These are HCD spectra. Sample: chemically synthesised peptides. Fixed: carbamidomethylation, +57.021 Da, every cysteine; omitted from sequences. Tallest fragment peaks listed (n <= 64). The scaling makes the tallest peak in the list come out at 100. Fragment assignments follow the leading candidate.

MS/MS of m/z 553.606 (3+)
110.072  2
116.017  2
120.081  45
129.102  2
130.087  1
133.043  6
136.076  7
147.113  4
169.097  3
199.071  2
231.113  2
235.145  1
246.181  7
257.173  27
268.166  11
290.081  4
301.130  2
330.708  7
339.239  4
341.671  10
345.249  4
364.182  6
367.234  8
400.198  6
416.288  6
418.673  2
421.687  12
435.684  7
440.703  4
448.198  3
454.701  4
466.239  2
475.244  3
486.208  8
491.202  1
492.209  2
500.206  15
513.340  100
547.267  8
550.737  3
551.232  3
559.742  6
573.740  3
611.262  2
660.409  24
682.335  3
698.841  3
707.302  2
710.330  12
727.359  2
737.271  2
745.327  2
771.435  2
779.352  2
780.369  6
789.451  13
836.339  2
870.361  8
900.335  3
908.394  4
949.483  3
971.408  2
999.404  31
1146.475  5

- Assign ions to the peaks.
  y1 +K 147.113
y2 +V 246.181
y3 +V 345.249
y4 +A 416.288
y5 +P 513.340
y5 2+ 257.173
y6 +F 660.409
y6 2+ 330.708
y7 +E 789.451
y8 +C 949.483
y8 2+ 475.244
y11 2+ +HFY 698.841
y12 2+ +Y 780.369
b3 +VYH 400.198
b4 +F 547.267
b5 +Y 710.330
b6 +C 870.361
b6 2+ 435.684
b7 +E 999.404
b7 2+ 500.206
b8 +F 1146.475
b8 2+ 573.740
y1-H2O 129.102
y1-NH3 130.087
y7-H2O 771.435
y8-H2O 2+ 466.239
b7-H2O 2+ 491.202
a2 235.145
a5 682.335
a7 971.408
int. PA 169.097
int. PAV 268.166
int. CE 290.081
int. YH 301.130
int. PAVV 367.234
int. YHF 448.198
int. YHFY 611.262
immonium H 110.072
immonium F 120.081
immonium C(cam) 133.043
immonium Y 136.076

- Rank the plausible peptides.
  1. VYHFYCEFPAVVK [firm, 99%]

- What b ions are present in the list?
  b3, b4, b5, b6, b7 and b8.

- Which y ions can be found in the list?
  y1, y2, y3, y4, y5, y6, y7, y8, y11 and y12.

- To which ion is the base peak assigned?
  The ion at m/z 513.340 is y5, corresponding to the last 5 residues (PAVVK), charge 1+.